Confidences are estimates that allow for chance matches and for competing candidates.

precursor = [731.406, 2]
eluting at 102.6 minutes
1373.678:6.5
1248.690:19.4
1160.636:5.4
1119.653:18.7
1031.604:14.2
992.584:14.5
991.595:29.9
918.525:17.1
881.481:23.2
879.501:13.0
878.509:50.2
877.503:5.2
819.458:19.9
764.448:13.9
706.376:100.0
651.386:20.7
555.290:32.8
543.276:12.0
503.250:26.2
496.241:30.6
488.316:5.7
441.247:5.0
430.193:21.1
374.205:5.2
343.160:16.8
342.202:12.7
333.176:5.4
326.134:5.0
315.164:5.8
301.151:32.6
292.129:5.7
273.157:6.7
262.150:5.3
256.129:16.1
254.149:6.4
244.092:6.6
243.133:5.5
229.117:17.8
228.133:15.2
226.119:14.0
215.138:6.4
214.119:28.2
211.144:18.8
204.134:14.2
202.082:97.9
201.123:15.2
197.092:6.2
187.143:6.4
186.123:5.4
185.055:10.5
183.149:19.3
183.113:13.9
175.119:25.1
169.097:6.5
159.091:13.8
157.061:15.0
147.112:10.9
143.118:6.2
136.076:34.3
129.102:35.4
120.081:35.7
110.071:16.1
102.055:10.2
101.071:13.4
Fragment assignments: 175.119 [y1], 262.150 [y2], 488.316 [y4], 651.386 [y5], 878.509 [y7], 991.595 [y8], 1119.653 [y9], 1248.690 [y10], 214.119 [b2], 343.160 [b3], 197.092 [b2-17], 326.134 [b3-17], 186.123 [a2], 315.164 [a3], 101.071 [imm Q], 102.055 [imm E], 136.076 [imm Y]
Possible sequences:
#1 VNEQINLYLLSR [very high, 99%]
Modifications: none
Matched intensity: 26%
Backbone bonds with an ion: 8 of 11
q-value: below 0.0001
Source protein: PXMP4 (MEDL_52754, A0A8S3UGY7)
Residues: 114-125
Order not fixed by the main ion series: V1-N2, N6-L7
Probable second peptide in the scan: SNVEIVIPIYEGK, charge 2, m/z 730.90; its peaks: 147.112 [y1], 202.082 [b2], 204.134 [y2], 301.151 [b3], 333.176 [y3], 430.193 [b4], 496.241 [y4], 543.276 [b5], 706.376 [y6], 819.458 [y7], 918.525 [y8]

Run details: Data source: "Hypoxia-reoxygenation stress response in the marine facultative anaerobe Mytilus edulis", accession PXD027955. The sample was prepared from Mytilus edulis. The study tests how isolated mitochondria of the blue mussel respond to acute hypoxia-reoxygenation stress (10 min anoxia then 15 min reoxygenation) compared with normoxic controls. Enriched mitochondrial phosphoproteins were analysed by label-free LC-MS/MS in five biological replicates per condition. The protease here was trypsin. These spectra were measured on Q Exactive.